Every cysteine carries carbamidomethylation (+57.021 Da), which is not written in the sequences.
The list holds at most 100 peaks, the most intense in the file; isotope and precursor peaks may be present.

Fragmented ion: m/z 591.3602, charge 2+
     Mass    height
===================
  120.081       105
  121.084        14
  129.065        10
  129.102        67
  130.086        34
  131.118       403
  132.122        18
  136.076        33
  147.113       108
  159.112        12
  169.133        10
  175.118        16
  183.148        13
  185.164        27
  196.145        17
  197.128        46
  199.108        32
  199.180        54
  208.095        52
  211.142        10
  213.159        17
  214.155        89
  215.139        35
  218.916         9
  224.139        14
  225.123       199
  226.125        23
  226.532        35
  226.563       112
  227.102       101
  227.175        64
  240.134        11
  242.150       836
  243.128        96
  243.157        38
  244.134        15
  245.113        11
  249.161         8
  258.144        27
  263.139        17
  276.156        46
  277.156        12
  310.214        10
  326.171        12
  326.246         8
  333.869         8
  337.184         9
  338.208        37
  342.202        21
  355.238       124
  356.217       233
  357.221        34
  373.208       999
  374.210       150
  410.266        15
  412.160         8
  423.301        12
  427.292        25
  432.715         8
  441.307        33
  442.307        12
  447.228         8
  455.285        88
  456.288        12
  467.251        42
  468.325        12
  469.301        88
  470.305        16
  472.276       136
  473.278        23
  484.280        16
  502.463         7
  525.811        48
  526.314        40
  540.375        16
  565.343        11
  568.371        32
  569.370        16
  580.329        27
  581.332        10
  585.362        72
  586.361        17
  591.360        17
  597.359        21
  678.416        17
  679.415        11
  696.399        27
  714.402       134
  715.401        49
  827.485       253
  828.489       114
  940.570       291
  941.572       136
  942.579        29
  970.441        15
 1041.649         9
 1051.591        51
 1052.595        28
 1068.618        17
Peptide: LQILEIVPEK
ID confidence: 99%
Competing matches: nothing close
Mods: none; Matched intensity: 77%; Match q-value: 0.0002; Organism: Fervidobacterium pennivorans; Measured neutral mass: 1180.706 Da; Order not fixed by the main ion series: none
What each peak is: 147.113 = y1+; 276.156 = y2+; 373.208 = y3+; 472.276 = y4+; 585.362 = y5+; 714.402 = y6+; 827.485 = y7+; 940.570 = y8+; 1068.618 = y9+; 242.150 = b2+; 355.238 = b3+; 597.359 = b5+; 129.102 = y1-H2O+; 130.086 = y1-NH3+; 258.144 = y2-H2O+; 696.399 = y6-H2O+; 525.811 = y9-H2O++; 224.139 = b2-H2O+; 225.123 = b2-NH3+; 338.208 = b3-NH3+; 580.329 = b5-NH3+; 214.155 = a2+; 591.360 = parent++; 169.133 = VP-CO internal; 185.164 = IV-CO internal; 197.128 = VP internal; 199.108 = PE-CO internal; 199.180 = IL-CO internal; 213.159 = IV internal; 227.102 = PE internal; 227.175 = IL internal; 310.214 = IVP internal; 326.171 = VPE internal; 342.202 = EIV internal; 356.217 = ILE internal; 455.285 = LEIV internal; 469.301 = ILEI internal; 484.280 = QILE internal; 226.125 = b2-NH3+ 13C; 277.156 = y2+ 13C; 357.221 = ILE internal 13C; 374.210 = y3+ 13C; 456.288 = LEIV internal 13C; 470.305 = ILEI internal 13C; 473.278 = y4+ 13C; 526.314 = y9-H2O++ 13C; 581.332 = b5-NH3+ 13C; 586.361 = y5+ 13C; 715.401 = y6+ 13C; 828.489 = y7+ 13C; 941.572 = y8+ 13C; 942.579 = y8+ 13C2

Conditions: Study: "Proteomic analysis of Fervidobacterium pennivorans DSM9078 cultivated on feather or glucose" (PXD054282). Organism(s): Fervidobacterium pennivorans DSM 9078. The sample: strain: DSM 9078; genome: CP003260. The digesting enzyme was trypsin. For these measurements the instrument was Orbitrap Exploris 480.